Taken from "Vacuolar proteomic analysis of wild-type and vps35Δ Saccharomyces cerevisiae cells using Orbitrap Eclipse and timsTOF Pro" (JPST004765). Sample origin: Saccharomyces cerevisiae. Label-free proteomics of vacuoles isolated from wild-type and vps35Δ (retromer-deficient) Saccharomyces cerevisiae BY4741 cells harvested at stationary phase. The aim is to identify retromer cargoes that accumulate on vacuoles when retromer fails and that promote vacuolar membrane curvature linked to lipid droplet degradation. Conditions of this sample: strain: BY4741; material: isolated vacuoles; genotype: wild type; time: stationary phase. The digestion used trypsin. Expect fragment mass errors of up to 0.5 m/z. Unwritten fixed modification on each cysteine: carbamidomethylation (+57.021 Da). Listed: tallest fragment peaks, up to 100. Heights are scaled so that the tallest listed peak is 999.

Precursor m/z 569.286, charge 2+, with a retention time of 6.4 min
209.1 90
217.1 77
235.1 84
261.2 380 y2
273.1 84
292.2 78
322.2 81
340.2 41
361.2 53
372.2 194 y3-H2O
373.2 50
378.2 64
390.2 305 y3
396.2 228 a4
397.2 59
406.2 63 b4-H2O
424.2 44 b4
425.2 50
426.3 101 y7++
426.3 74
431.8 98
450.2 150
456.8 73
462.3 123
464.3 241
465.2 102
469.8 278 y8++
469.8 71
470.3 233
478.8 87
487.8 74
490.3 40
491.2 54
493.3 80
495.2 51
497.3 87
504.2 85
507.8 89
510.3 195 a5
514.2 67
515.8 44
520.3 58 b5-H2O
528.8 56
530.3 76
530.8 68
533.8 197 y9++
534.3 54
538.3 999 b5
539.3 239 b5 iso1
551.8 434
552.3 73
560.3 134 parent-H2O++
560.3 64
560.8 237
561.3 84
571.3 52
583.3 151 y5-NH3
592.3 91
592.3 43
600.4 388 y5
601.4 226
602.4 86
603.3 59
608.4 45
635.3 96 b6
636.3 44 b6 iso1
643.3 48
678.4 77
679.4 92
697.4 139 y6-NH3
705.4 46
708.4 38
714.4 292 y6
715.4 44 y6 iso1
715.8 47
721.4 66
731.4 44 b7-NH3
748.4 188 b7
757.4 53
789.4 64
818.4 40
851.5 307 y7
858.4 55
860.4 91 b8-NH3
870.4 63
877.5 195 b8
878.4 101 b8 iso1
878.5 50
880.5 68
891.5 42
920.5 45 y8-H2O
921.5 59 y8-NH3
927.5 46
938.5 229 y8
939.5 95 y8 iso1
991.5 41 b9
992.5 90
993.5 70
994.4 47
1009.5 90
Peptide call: AQSHNPIENK
Conf.: almost certain
Next best: -
PTMs: none | Theoretical neutral mass: 1136.5574 Da | From protein: Glucose-6-phosphate isomerase (PGI1, P12709) | Neutral mass: 1136.557 Da | Specificity: one end was not made by the enzyme | Residues the ladder does not order: none